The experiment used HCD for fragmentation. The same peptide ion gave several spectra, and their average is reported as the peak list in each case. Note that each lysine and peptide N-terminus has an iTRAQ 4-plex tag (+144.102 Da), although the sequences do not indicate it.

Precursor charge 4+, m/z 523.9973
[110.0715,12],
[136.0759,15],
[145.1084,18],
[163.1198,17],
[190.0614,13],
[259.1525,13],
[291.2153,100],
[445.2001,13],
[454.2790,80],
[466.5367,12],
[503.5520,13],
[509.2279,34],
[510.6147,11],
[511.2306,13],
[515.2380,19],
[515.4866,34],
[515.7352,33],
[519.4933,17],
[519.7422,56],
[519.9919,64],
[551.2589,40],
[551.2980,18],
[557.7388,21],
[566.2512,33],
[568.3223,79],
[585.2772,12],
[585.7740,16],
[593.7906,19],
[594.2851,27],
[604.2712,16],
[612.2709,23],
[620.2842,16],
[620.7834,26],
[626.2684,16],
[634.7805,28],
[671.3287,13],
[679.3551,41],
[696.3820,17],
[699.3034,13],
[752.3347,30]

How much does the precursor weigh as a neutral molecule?
Subtract 1.00728 from the m/z and multiply the result by 4: 2091.960 Da.

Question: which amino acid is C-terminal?
K, lysine.

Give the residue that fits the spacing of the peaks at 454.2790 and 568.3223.
Gap: 114.0433 | Match: asparagine (N) | Residue mass: 114.0429

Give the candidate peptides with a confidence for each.
NYESNHQNHEQNYK
Probability: 0.99

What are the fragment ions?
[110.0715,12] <H immonium>,
[136.0759,15] <Y immonium>,
[145.1084,18] <tag ion>,
[163.1198,17] <n/a>,
[190.0614,13] <n/a>,
[259.1525,13] <b1>,
[291.2153,100] <y1>,
[445.2001,13] <b6^2>,
[454.2790,80] <y2>,
[466.5367,12] <b10^3>,
[503.5520,13] <n/a>,
[509.2279,34] <b7^2>,
[510.6147,11] <n/a>,
[511.2306,13] <n/a>,
[515.2380,19] <n/a>,
[515.4866,34] <n/a>,
[515.7352,33] <n/a>,
[519.4933,17] <precursor-18^4>,
[519.7422,56] <precursor-17^4>,
[519.9919,64] <precursor-17^4+i>,
[551.2589,40] <b3>,
[551.2980,18] <y3-17>,
[557.7388,21] <b8-17^2>,
[566.2512,33] <b8^2>,
[568.3223,79] <y3>,
[585.2772,12] <n/a>,
[585.7740,16] <n/a>,
[593.7906,19] <y8-18^2>,
[594.2851,27] <y8-17^2>,
[604.2712,16] <n/a>,
[612.2709,23] <n/a>,
[620.2842,16] <b4-18>,
[620.7834,26] <n/a>,
[626.2684,16] <b9-17^2>,
[634.7805,28] <b9^2>,
[671.3287,13] <y9^2>,
[679.3551,41] <y4-17>,
[696.3820,17] <y4>,
[699.3034,13] <b10^2>,
[752.3347,30] <b5>

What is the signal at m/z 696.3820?
The annotation at m/z 696.3820 is y4, which stands for the last 4 residues (QNYK), charge 1+.

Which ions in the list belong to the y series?
y1, y2, y3, y4 and y9.

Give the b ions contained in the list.
b1, b3, b5, b6, b7, b8, b9 and b10.